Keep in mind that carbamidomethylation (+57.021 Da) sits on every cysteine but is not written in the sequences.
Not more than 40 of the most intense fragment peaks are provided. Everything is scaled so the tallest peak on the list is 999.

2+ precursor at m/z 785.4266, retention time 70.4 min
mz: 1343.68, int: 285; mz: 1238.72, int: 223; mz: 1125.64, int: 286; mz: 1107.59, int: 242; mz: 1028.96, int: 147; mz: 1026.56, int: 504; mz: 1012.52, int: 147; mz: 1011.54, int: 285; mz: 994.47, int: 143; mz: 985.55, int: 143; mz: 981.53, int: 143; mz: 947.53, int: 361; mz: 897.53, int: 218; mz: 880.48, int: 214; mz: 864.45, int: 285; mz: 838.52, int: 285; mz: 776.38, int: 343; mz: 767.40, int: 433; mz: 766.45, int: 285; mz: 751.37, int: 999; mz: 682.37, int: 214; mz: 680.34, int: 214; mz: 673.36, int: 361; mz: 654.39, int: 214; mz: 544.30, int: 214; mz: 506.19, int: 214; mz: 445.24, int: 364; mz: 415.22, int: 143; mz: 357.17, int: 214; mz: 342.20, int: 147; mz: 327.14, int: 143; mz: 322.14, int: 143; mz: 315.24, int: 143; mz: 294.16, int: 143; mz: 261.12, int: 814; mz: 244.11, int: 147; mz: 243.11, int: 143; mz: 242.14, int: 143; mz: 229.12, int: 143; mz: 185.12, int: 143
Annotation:
y2: 261.12
y4: 445.24
y5: 544.30
y6: 673.36
b10: 1026.56
b11: 1125.64
b12: 1238.72
b8-17: 767.40
b9-17: 880.48
b11-18: 1107.59
Potential peptides: {"VGNATDLILEVLANQ": 0.55, "other": 0.45}
Neutral mass: 1568.839 Da

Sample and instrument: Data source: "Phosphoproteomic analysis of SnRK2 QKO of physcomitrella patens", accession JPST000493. The study looks for phosphoproteins that act downstream of SnRK2 protein kinases in abscisic acid (ABA) signalling in the moss Physcomitrella patens. Phosphoproteomes of a SnRK2 quadruple knockout mutant were measured by label-free LC-MS/MS, presumably alongside wild type. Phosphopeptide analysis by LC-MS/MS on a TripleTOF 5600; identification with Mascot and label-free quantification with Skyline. Conditions of this sample: organism: Physcomitrella patens. The digest was prepared with trypsin. Spectra from TripleTOF 5600.